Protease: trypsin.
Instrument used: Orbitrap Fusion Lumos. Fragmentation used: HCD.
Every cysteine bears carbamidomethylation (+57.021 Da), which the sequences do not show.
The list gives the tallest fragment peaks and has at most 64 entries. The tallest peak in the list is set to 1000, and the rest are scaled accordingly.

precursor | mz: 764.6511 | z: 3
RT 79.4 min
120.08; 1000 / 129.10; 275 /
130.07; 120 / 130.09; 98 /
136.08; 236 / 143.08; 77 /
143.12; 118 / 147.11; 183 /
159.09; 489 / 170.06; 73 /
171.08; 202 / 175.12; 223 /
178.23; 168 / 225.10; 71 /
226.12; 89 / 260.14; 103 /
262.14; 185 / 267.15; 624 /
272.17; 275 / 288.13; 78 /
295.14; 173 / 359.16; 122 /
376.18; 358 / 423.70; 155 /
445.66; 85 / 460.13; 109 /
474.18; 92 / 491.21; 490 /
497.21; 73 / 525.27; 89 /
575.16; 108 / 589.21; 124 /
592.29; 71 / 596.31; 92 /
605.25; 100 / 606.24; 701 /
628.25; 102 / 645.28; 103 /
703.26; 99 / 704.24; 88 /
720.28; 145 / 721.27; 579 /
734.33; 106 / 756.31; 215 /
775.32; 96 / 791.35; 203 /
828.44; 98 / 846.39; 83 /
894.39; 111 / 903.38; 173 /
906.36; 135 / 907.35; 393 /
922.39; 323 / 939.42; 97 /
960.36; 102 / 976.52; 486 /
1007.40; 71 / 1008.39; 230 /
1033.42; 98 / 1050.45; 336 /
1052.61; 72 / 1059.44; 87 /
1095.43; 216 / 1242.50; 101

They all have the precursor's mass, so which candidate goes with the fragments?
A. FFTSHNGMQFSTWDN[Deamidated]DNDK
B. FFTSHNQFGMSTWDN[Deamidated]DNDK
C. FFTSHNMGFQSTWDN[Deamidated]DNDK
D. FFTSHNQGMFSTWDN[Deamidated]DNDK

It's A: FFTSHNGMQFSTWDN[Deamidated]DNDK. b and y ions matched to peaks: 15 for A, 11 for B, 12 for C and 13 for D.

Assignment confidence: 0.95
Annotation: [(120.08, "imm F"), (129.10, "y1-H2O"), (130.09, "y1-NH3"), (147.11, "y1"), (159.09, "imm W"), (225.10, "internal-SH"), (260.14, "internal-TW-CO"), (262.14, "y2"), (267.15, "a2"), (288.13, "internal-TW"), (295.14, "b2"), (359.16, "y3-NH3"), (376.18, "y3"), (445.66, "y7-NH3²⁺"), (460.13, "internal-DN[Deamidated]DN"), (474.18, "y4-NH3"), (491.21, "y4"), (589.21, "y5-NH3"), (606.24, "y5"), (703.26, "y6-H2O"), (704.24, "y6-NH3"), (721.27, "y6"), (734.33, "b6"), (791.35, "b7"), (894.39, "a8"), (907.35, "y7"), (922.39, "b8"), (1008.39, "y8"), (1033.42, "b9-NH3"), (1050.45, "b9"), (1095.43, "y9"), (1242.50, "y10")]